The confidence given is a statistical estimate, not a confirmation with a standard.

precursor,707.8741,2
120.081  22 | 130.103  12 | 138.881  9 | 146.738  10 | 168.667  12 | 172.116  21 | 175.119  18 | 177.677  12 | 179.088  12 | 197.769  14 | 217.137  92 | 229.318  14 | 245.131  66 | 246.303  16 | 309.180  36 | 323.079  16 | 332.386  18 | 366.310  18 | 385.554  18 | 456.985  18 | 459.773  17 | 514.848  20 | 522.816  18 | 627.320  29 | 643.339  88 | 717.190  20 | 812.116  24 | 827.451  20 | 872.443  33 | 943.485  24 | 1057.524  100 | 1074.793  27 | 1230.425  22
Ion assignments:
ion	m/z
y9+	1057.524
a2+	217.137
y5+	643.339
b2+	245.131
y7+	872.443
b6-NH3+	627.320
y8+	943.485
y1+	175.119
Peptide call: MLINATQPEELR
Probability: 99%
Alternatives: none
PTMs: none
Molecular formula: C60H103N17O20S
Monoisotopic mass: 1413.7286 Da
Error: +3.6 ppm
From protein: Ribonuclease E (rne, A0A2K8UCW3)
Position in protein: 1-12
Species: Candidatus Thiodictyon
Measured neutral mass: 1413.734 Da
Stretches of unproven order: M1-L2, T6-Q7, P8-L11

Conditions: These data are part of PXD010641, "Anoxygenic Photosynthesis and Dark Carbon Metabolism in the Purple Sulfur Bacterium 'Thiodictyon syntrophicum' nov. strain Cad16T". The sample derives from Candidatus Thiodictyon syntrophicum str. Cad16. Conditions of this sample: strain: Cad16T; genome: GCA_002813775.1; material: cells from in situ dialysis bag culture; medium: autotrophic Pfennig's medium II; setting: Lake Cadagno chemocline, in situ. Enzymatic digestion was performed using trypsin. Measured on Q Exactive (HCD).